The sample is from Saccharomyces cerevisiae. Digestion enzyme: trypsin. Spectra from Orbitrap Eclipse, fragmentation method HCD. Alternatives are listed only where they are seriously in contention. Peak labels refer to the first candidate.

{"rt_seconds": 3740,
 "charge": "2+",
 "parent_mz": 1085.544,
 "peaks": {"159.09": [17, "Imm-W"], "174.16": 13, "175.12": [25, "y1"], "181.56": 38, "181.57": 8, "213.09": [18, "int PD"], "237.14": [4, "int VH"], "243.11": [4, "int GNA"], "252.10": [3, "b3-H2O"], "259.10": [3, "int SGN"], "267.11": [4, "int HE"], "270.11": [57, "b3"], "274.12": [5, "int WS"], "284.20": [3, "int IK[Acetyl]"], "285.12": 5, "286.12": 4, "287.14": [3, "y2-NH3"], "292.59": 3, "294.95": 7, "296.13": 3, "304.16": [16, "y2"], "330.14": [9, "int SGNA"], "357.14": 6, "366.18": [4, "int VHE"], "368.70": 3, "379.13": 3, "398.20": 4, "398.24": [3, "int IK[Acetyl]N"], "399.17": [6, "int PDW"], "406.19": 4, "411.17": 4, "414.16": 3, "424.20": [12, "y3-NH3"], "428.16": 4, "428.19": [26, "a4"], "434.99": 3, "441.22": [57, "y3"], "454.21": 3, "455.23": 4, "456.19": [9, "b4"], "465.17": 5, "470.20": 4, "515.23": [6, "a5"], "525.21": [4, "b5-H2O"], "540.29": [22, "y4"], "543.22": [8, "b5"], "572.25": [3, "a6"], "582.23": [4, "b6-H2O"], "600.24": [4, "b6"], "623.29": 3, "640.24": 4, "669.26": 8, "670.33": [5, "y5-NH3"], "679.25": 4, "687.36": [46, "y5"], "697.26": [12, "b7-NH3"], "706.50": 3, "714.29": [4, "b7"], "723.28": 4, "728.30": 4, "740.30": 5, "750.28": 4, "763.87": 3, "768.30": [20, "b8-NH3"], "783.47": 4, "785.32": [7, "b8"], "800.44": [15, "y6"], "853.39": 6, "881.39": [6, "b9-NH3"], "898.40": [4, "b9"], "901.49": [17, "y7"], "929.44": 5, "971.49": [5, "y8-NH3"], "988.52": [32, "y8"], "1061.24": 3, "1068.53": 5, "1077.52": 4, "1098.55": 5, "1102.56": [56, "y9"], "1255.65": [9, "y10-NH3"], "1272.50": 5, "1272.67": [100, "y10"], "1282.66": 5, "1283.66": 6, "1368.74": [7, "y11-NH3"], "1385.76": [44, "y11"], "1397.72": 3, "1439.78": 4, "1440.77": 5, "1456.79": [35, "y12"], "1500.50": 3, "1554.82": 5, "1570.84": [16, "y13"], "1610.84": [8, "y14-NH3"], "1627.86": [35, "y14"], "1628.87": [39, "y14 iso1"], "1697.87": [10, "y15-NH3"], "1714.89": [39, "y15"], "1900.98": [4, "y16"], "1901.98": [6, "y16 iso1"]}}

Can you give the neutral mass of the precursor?
2169.073 Da, which is the difference m/z − 1.00728 multiplied by 2.

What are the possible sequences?
- GPDWSGNAIK[Acetyl]NSTIFVHER | near certain

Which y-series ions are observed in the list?
y1, y2, y3, y4, y5, y6, y7, y8, y9, y10, y11, y12, y13, y14, y15 and y16.